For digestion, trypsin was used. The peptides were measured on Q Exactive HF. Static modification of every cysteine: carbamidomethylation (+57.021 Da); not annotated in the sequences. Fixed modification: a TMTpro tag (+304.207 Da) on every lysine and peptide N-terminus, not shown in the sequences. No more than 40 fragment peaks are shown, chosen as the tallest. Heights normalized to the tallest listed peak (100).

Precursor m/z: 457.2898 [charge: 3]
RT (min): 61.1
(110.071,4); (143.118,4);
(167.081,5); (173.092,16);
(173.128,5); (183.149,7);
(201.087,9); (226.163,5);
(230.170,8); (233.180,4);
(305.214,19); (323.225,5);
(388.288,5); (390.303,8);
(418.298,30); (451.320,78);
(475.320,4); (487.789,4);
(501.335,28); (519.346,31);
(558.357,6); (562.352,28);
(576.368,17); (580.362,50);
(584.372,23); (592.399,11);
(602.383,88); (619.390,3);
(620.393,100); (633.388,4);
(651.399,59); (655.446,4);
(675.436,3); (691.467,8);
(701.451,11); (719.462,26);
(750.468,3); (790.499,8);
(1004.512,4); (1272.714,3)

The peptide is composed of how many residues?
7 amino acid residues.

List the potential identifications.
LTTVAEK
Confidence in the match: 0.99

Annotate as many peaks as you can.
173.092 (int AE-CO), 201.087 (int AE), 226.163 (y1^2+), 305.214 (whole tag), 390.303 (a1), 418.298 (b1), 451.320 (y1), 501.335 (b2-H2O), 519.346 (b2), 562.352 (y2-H2O), 580.362 (y2), 592.399 (a3), 602.383 (b3-H2O), 620.393 (b3), 633.388 (y3-H2O), 651.399 (y3), 691.467 (a4), 701.451 (b4-H2O), 719.462 (b4), 750.468 (y4), 790.499 (b5)

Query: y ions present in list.
y1, y2, y3 and y4.

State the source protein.
CAP-Gly domain-containing linker protein 2 (Clip2, O55156), residues 497 to 503.

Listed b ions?
b1, b2, b3, b4 and b5.